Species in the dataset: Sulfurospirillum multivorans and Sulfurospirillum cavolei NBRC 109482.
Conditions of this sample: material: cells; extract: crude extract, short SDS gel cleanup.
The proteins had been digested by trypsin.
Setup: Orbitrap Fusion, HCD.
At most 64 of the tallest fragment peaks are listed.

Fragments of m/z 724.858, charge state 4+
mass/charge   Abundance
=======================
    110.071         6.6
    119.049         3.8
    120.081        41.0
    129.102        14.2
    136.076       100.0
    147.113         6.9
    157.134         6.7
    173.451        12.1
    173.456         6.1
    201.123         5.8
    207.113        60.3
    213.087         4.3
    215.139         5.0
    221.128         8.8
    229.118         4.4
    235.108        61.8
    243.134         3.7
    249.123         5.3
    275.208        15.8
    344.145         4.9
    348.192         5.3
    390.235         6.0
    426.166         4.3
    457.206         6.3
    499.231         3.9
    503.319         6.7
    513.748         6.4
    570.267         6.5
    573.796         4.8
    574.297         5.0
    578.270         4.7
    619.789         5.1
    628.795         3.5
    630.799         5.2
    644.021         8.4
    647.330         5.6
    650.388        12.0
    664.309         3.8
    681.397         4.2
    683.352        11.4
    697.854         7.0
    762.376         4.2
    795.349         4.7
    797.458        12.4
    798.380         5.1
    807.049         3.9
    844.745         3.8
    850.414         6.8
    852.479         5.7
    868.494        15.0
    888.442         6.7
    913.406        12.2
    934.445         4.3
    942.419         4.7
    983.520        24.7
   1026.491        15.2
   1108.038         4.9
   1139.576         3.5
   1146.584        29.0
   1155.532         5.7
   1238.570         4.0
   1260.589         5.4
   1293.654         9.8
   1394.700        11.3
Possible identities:
* YALPTHYAIDDLETFYDAFFLDKK | 99%
Share of listed intensity explained: 77%; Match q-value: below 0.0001; Protein's organism: Sulfurospirillum multivorans; Order taken from the database: Y1-A2, P4-H6, Y7-D11
Assigned peaks:
m/z 147.113: y1+ +K
m/z 275.208: y2+ +K
m/z 390.235: y3+ +D
m/z 503.319: y4+ +L
m/z 650.388: y5+ +F
m/z 797.458: y6+ +F
m/z 868.494: y7+ +A
m/z 983.520: y8+ +D
m/z 1146.584: y9+ +Y
m/z 573.796: y9++
m/z 1293.654: y10+ +F
m/z 647.330: y10++
m/z 1394.700: y11+ +T
m/z 697.854: y11++
m/z 762.376: y12++ +E
m/z 850.414: y21+++
m/z 235.108: b2+ +YA
m/z 348.192: b3+ +L
m/z 683.352: b6+ +PTH
m/z 1260.589: b11+
m/z 630.799: b11++
m/z 129.102: y1-H2O+
m/z 207.113: a2+
m/z 201.123: internal ID-CO
m/z 215.139: internal LE-CO
m/z 221.128: internal TF-CO
m/z 229.118: internal ID
m/z 243.134: internal LE
m/z 249.123: internal TF
m/z 344.145: internal IDD
m/z 426.166: internal FYD
m/z 499.231: internal PTHY
m/z 570.267: internal PTHYA
m/z 110.071: H immonium
m/z 120.081: F immonium
m/z 136.076: Y immonium
m/z 574.297: y9++ iso1